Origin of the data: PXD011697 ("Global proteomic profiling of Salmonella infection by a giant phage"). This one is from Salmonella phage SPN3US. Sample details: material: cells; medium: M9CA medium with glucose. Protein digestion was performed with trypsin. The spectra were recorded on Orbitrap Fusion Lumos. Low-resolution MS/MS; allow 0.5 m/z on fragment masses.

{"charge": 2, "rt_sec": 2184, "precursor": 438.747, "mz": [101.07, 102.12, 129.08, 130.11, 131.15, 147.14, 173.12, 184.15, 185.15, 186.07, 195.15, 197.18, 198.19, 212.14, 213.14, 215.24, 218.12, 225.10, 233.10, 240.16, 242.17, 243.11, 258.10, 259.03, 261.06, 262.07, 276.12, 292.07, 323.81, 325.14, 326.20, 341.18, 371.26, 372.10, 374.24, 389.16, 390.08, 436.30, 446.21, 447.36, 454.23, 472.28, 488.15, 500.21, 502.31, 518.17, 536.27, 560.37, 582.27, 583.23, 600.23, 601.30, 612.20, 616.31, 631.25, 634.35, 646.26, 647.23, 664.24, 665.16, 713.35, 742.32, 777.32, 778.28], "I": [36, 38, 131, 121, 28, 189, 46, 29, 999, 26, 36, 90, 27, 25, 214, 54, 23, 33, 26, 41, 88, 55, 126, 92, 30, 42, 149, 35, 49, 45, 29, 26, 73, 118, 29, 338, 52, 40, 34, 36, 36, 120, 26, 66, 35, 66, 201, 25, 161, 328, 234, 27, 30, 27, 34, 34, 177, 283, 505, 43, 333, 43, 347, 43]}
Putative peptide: VLQM[+15.9949]LEK
Confidence: 99%
Elemental formula: C38H69N9O12S; Cleavages seen: 6 of 6; Observed mass: 875.479 Da; Order taken from the database: none
Explained peaks:
185.15 → a2
664.24 → y5
777.32 → y6
389.16 → y3
713.35 → b6-NH3
583.23 → b5-H2O
647.23 → y5-NH3
213.14 → b2
536.27 → y4
147.14 → y1
646.26 → y5-H2O
276.12 → y2
129.08 → y1-H2O
258.10 → y2-H2O
372.10 → y3-NH3
371.26 → y3-H2O
518.17 → y4-H2O
390.08 → y3 13C
665.16 → y5 13C
778.28 → y6 13C
195.15 → b2-H2O
341.18 → b3
488.15 → b4